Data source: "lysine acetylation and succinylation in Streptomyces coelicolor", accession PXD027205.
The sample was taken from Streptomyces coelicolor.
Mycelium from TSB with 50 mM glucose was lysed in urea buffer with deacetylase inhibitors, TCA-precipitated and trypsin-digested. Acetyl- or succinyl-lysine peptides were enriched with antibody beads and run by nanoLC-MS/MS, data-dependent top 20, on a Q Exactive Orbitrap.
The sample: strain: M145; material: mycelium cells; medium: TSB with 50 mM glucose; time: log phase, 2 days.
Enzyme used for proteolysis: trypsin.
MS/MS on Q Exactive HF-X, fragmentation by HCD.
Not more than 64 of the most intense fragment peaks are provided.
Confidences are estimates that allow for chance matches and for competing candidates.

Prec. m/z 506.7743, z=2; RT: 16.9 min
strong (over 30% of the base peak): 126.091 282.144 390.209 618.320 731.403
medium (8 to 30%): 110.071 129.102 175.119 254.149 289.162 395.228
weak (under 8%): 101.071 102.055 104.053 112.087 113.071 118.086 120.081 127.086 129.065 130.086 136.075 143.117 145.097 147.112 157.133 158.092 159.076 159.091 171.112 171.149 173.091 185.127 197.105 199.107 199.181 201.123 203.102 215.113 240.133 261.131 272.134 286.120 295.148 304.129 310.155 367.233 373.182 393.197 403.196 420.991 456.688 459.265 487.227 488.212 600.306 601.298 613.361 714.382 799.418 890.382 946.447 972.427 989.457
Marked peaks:
175.119	y1 +R
289.162	y3 +GG
390.209	y4 +T
618.320	y6 +LD
731.403	y7 +I
282.144	b2 +(pyro)-QK(ac)
395.228	b3 +I
158.092	y1-NH3
215.113	y2-NH3
272.134	y3-NH3
373.182	y4-NH3
487.227	y5-H2O
488.212	y5-NH3
600.306	y6-H2O
601.298	y6-NH3
714.382	y7-NH3
254.149	a2
367.233	a3
159.076	TG internal
101.071	imm(Q)
112.087	imm(R-NH3)
126.091	imm(K(ac)-NH3)
143.117	imm(K(ac))
Best hit: (pyro)-QK(ac)ILDTGGR [98%]
PTMs: cyclisation to pyroglutamate on the N-terminus and acetylation on K2 | Calculated mass: 1011.5349 Da | Matched intensity: 69% | Species: Streptomyces coelicolor | Neutral mass: 1011.534 Da | Order taken from the database: Q1-K2, L4-D5